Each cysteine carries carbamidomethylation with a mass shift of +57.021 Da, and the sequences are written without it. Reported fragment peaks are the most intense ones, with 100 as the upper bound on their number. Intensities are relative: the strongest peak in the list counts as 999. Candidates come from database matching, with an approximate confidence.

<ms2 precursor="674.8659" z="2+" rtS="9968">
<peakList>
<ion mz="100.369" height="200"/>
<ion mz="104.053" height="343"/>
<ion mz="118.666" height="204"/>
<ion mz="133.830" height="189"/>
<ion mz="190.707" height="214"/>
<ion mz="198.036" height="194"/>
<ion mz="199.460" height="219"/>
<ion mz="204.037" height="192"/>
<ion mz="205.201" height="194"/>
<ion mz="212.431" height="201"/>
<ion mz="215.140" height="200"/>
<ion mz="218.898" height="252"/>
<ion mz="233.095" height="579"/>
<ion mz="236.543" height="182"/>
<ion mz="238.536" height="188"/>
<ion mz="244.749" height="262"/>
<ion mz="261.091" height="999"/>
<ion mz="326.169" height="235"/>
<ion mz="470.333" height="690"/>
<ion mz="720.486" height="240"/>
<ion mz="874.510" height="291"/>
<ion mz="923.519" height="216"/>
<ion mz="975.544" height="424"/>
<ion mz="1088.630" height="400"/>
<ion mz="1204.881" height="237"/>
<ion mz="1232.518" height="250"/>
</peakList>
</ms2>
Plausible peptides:
  MELTDAAFPLLK | 0.90
Mass error: +4.8 ppm | Matched intensity: 50% | Backbone bonds with an ion: 4 of 11 | From protein: Malate dehydrogenase (LOC112273839, A9TI25) | Species: Physcomitrium patens | Measured neutral mass: 1347.717 Da
Fragment matches: 104.05: immonium M | 215.14: int. LT | 233.10: a2+ | 261.09: b2+ | 470.33: y4+ | 874.51: y8+ | 975.54: y9+ | 1088.63: y10+

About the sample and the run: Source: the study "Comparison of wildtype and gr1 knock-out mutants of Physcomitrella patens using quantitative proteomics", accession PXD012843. Species sampled: Physcomitrium patens. The sample: material: protonema; treatment: high light; time: 1 h; mixed genotypes: wild type background (plastid roGFP2 sensor line) and gr1 knockout. The protease here was trypsin. Instrument = Q Exactive; fragmentation = HCD.